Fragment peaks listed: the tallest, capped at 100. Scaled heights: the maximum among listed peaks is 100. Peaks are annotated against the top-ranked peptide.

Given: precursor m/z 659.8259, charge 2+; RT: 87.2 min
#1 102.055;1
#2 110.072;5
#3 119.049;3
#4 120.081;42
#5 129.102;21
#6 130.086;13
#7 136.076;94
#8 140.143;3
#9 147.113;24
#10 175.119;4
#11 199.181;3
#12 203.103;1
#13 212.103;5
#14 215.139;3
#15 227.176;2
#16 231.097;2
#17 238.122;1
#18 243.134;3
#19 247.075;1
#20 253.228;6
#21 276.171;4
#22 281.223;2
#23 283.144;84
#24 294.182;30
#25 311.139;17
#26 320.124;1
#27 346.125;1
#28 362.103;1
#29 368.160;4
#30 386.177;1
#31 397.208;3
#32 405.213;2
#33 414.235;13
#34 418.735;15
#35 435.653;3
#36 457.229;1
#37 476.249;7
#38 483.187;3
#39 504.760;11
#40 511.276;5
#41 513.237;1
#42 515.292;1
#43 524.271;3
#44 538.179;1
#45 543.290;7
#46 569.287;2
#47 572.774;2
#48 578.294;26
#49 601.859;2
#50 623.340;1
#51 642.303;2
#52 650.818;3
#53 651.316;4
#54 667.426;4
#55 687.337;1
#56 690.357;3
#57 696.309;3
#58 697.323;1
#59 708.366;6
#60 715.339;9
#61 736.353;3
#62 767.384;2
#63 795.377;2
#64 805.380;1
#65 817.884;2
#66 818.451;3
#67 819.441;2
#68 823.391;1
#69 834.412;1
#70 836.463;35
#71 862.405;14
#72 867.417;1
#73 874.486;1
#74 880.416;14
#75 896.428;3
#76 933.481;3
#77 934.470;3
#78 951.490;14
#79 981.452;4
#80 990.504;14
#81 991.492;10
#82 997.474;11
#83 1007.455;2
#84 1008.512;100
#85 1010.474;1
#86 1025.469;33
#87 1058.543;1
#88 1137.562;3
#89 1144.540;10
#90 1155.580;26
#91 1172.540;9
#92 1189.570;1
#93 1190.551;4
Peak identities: 102.06 = Imm-E; 120.08 = Imm-F; 129.10 = y1-H2O+; 130.09 = y1-NH3+; 136.08 = Imm-Y; 147.11 = y1+; 203.10 = int. TE-CO; 231.10 = int. TE; 276.17 = y2-H2O+; 283.14 = a2+; 294.18 = y2+; 311.14 = b2+; 320.12 = int. FGN[+0.9840]; 368.16 = b3+; 386.18 = int. GN[+0.9840]GR; 405.21 = y3-H2O+; 418.74 = y7++; 476.25 = y8++; 483.19 = b4+; 504.76 = y9++; 513.24 = b9++; 524.27 = y4+; 569.29 = y10-H2O++; 578.29 = y10++; 623.34 = y5+; 650.82 = p-H2O++; 651.32 = p-NH3++; 696.31 = b6+; 767.38 = a7+; 795.38 = b7+; 818.45 = y7-H2O+; 819.44 = y7-NH3+; 836.46 = y7+; 896.43 = b8+; 933.48 = y8-H2O+; 934.47 = y8-NH3+; 951.49 = y8+; 990.50 = y9-H2O+; 991.49 = y9-NH3+; 997.47 = a9+; 1007.46 = b9-H2O+; 1008.51 = y9+; 1025.47 = b9+; 1137.56 = y10-H2O+; 1144.54 = a10+; 1155.58 = y10+; 1172.54 = b10+
Call: YFGN[+0.9840]GRVTEFK
Estimated confidence: 0.99
Modified residues: deamidation on N4
Chemical formula: C61H87N15O18
Calculated monoisotopic mass: 1317.6354 Da
Precursor error: +1.4 ppm
Share of listed intensity explained: 82%
Precursor neutral mass: 1317.637 Da
Residues the ladder does not order: G5-R6

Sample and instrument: In terms of species, the sample is from Homo sapiens. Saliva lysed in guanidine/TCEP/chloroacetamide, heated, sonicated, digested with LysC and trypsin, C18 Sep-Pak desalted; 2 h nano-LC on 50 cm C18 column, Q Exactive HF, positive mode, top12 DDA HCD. Sample details: material: stimulated saliva; extract: LysC and trypsin digest; method: nano-LC C18 reversed phase, Q Exactive HF, top12 DDA HCD. Fragmentation method: HCD.